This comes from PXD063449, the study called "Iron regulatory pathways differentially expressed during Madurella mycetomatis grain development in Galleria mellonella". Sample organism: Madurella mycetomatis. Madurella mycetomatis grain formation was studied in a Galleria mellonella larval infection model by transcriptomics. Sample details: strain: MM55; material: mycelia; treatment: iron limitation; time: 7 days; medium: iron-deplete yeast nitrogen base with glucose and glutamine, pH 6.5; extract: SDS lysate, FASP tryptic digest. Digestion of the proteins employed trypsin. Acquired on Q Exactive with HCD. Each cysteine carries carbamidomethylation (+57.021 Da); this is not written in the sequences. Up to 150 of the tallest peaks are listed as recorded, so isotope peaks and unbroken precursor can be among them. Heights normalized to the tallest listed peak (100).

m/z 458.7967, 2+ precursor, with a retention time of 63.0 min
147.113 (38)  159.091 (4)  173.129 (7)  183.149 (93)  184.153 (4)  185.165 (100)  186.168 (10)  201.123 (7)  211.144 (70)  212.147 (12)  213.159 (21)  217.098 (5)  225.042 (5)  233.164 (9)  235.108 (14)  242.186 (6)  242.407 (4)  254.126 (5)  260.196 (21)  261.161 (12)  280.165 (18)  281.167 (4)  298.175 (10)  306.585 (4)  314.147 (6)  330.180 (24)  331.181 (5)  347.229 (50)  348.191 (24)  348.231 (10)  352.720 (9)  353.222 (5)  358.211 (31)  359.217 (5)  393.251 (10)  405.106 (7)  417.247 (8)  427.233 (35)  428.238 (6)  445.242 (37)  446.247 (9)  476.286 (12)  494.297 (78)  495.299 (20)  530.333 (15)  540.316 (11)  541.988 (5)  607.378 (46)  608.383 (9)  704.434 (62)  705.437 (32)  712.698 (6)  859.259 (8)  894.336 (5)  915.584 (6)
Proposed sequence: VLPLFSLK
Chance of being right: 99%
PTMs: none | Elemental formula: C46H77N9O10 | Calculated mass: 915.5793 Da | Mass error: -0.5 ppm | Bonds covered: 6 of 7 | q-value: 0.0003 | Protein match: Sorbose reductase SOU1 (MMYC01_209145, A0A175VQK4) | Protein positions: 22-29 | Observed mass: 915.579 Da | Stretches of unproven order: V1-L2
Annotated peaks: y1+ = 147.113 | y2+ = 260.196 | y3+ = 347.229 | y4+ = 494.297 | y5+ = 607.378 | y6+ = 704.434 | y6++ = 352.720 | b2+ = 213.159 | y2-H2O+ = 242.186 | y4-H2O+ = 476.286 | a2+ = 185.165 | int. SL-CO = 173.129 | int. LP-CO = 183.149 | int. SL = 201.123 | int. LP = 211.144 | int. FS-H2O = 217.098 | int. LF-CO = 233.164 | int. FS = 235.108 | int. LF = 261.161 | int. LFS-H2O = 330.180 | int. LFS = 348.191 | int. PLF = 358.211 | int. PLFS = 445.242 | int. LP-CO iso1 = 184.153 | a2+ iso1 = 186.168 | int. LP iso1 = 212.147 | int. LFS-H2O iso1 = 331.181 | y3+ iso1 = 348.231 | y6++ iso1 = 353.222 | int. PLF iso1 = 359.217 | int. PLFS iso1 = 446.247 | y4+ iso1 = 495.299 | y5+ iso1 = 608.383 | y6+ iso1 = 705.437